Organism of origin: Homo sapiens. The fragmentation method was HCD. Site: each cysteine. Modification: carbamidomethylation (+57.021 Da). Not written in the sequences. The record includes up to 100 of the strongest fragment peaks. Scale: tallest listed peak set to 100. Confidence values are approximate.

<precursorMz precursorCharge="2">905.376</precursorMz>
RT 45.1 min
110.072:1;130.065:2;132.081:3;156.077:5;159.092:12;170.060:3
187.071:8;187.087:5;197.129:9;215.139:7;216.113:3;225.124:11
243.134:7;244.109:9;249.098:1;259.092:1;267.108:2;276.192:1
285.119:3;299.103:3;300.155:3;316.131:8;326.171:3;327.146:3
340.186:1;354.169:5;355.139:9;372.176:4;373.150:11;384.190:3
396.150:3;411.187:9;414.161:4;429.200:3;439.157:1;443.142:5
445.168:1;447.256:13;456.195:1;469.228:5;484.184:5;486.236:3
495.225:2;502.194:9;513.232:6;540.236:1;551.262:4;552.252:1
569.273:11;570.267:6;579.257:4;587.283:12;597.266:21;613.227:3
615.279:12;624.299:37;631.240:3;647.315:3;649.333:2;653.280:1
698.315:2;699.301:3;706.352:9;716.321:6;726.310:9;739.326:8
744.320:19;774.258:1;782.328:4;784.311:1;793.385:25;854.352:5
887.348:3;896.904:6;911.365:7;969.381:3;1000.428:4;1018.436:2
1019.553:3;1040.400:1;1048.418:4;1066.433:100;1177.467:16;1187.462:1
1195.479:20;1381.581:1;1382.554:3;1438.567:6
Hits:
1) ELEGWEPDDDPIEEH (99%)
Modifications: none
Elemental formula: C78H108N18O32
Monoisotopic mass: 1808.7377 Da
Species: Homo sapiens
Peak labels:
y1 +H 156.077
y2 +E 285.119
y3 +E 414.161
y5 +PI 624.299
y6 +D 739.326
y7 +D 854.352
y8 +D 969.381
y9 +P 1066.433
y10 +E 1195.479
y12 +GW 1438.567
y13++ +E 784.311
b2 +EL 243.134
b3 +E 372.176
b4 +G 429.200
b5 +W 615.279
b6 +E 744.320
y2-H2O 267.108
y3-H2O 396.150
y9-H2O 1048.418
y10-H2O 1177.467
b2-H2O 225.124
b3-H2O 354.169
b4-H2O 411.187
b5-H2O 597.266
b6-H2O 726.310
a2 215.139
a5 587.283
a6 716.321
int EG 187.071
int GW-CO 216.113
int GW 244.109
int EE 259.092
int LEG 300.155
int WE 316.131
int DPI 326.171
int PIE 340.186
int EGW-H2O 355.139
int EGW 373.150
int PDDD 443.142
int PIEE 469.228
int LEGW 486.236
int EGWE 502.194
int PDDDPI 653.280
immonium H 110.072
immonium W 159.092